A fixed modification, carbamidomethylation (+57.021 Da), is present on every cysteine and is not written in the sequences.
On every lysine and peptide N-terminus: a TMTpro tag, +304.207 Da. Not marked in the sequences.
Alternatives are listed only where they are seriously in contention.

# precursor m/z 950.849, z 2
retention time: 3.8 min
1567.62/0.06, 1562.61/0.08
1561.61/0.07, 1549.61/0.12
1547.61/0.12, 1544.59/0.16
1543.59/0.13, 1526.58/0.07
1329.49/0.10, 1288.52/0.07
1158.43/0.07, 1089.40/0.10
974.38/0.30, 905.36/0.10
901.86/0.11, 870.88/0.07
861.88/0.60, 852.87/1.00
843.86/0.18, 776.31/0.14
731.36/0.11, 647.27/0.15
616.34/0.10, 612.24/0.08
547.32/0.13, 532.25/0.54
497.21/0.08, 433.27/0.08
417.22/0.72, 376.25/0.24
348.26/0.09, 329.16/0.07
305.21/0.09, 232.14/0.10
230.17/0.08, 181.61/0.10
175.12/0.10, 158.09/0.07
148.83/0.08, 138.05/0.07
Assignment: AGNS[+79.9663]DS[+79.9663]EEDDANGR (99%)
Molecular formula: C60[13C]7H108N20[15N]2O38P2
Monoisotopic mass: 1899.6846 Da
Share of listed intensity explained: 50%
Bond coverage: 10 of 13
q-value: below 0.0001
Observed mass: 1899.683 Da
What each peak is:
1567.62/0.06 <?>, 1562.61/0.08 <?>
1561.61/0.07 <?>, 1549.61/0.12 <?>
1547.61/0.12 <?>, 1544.59/0.16 <?>
1543.59/0.13 <?>, 1526.58/0.07 <?>
1329.49/0.10 <?>, 1288.52/0.07 <?>
1158.43/0.07 <?>, 1089.40/0.10 <y(10)-H3PO4>
974.38/0.30 <y(9)-H3PO4>, 905.36/0.10 <y(8)>
901.86/0.11 <precursor-H3PO4²⁺>, 870.88/0.07 <?>
861.88/0.60 <?>, 852.87/1.00 <?>
843.86/0.18 <?>, 776.31/0.14 <y(7)>
731.36/0.11 <b(5)-H3PO4>, 647.27/0.15 <y(6)>
616.34/0.10 <b(4)-H3PO4>, 612.24/0.08 <?>
547.32/0.13 <b(3)>, 532.25/0.54 <y(5)>
497.21/0.08 <?>, 433.27/0.08 <b(2)>
417.22/0.72 <y(4)>, 376.25/0.24 <b(1)>
348.26/0.09 <a(1)>, 329.16/0.07 <y(3)-NH3>
305.21/0.09 <tag ion>, 232.14/0.10 <y(2)>
230.17/0.08 <?>, 181.61/0.10 <?>
175.12/0.10 <y(1)>, 158.09/0.07 <y(1)-NH3>
148.83/0.08 <?>, 138.05/0.07 <?>

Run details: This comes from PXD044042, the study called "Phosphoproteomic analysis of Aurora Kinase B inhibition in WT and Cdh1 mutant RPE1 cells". The sample was taken from Homo sapiens. Recorded for this sample: strain: RPE1; material: cells; tmt mix: wild type and Cdh1 mutant, barasertib and untreated. Proteins were proteolysed with trypsin. Instrument: Orbitrap Eclipse; fragmentation: HCD.